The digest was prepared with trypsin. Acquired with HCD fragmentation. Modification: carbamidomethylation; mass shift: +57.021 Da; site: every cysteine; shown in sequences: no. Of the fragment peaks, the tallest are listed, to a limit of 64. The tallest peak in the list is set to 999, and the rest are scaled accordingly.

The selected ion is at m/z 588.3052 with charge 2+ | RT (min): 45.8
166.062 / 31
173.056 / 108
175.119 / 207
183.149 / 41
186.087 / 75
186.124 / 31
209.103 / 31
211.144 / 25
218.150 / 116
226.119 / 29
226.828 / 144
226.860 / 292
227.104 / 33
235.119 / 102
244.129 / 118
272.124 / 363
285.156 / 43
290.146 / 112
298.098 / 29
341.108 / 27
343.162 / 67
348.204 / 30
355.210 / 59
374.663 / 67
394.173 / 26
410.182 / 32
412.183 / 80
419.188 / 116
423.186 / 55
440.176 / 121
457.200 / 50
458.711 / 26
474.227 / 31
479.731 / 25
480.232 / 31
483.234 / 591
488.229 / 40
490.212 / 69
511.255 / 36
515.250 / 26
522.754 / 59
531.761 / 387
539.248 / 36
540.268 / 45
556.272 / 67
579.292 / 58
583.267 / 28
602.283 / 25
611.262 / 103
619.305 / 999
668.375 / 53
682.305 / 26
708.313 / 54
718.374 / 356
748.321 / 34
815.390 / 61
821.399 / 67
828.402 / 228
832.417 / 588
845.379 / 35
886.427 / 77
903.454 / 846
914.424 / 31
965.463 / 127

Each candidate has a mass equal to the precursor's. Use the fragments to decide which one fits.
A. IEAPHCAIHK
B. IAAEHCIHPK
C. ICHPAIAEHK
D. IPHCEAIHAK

Candidate D. b and y ions matched: 3 for A, 3 for B, 3 for C and 13 for D.

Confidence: very high
Interpreted peaks: 183.149: a2; 211.144: b2; 218.150: y2; 348.204: b3; 355.210: y3; 474.227: y8-H2O^2+; 479.731: b8^2+; 480.232: b8^2+ iso1; 483.234: y8^2+; 515.250: b9^2+; 522.754: y9-H2O^2+; 531.761: y9^2+; 668.375: y6; 708.313: b6; 821.399: b7; 828.402: y7; 965.463: y8